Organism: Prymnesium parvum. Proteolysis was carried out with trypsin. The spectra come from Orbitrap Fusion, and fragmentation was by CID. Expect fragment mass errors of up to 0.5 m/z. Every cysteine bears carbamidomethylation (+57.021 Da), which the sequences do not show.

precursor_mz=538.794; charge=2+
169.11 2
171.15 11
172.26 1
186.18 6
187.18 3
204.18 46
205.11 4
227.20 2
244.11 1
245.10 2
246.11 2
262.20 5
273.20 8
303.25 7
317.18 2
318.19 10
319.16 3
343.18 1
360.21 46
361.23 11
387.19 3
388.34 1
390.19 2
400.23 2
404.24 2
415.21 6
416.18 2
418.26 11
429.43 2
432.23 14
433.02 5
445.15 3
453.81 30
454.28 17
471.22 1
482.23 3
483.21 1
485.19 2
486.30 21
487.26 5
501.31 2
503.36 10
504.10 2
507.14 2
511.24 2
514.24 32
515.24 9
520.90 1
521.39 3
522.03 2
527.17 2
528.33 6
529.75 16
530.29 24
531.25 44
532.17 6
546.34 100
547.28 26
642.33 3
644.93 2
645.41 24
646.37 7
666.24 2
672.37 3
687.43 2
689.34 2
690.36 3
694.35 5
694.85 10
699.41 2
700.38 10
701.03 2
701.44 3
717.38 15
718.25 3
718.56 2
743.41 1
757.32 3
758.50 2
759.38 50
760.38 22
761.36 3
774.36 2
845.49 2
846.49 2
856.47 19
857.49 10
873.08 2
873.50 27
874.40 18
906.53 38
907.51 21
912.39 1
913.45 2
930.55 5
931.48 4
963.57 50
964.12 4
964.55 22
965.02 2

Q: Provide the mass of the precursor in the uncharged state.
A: It comes to 1075.573 Da, via (m/z − 1.00728) × 2.

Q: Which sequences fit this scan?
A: IGFNVWGVGK
P(correct): 99%

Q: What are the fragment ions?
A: 204.18 y2+ | 303.25 y3+ | 360.21 y4+ | 546.34 y5+ | 645.41 y6+ | 759.38 y7+ | 906.53 y8+ | 453.81 y8++ | 963.57 y9+ | 171.15 b2+ | 318.19 b3+ | 432.23 b4+ | 531.25 b5+ | 717.38 b6+ | 774.36 b7+ | 873.50 b8+ | 930.55 b9+ | 186.18 y2-H2O+ | 528.33 y5-H2O+ | 415.21 b4-NH3+ | 699.41 b6-H2O+ | 700.38 b6-NH3+ | 757.32 b7-NH3+ | 856.47 b8-NH3+ | 503.36 a5+ | 529.75 precursor-H2O++ | 361.23 y4+ 13C | 416.18 b4-NH3+ 13C | 532.17 b5+ 13C | 547.28 y5+ 13C | 646.37 y6+ 13C | 718.25 b6+ 13C | 758.50 b7-NH3+ 13C | 760.38 y7+ 13C | 857.49 b8-NH3+ 13C | 874.40 b8+ 13C | 907.51 y8+ 13C

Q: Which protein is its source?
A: UDP-glucose 6-dehydrogenase (AB1Y20_001704, A0AB34K8I3), residues 454 to 463.

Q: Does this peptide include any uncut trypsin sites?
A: No site was missed.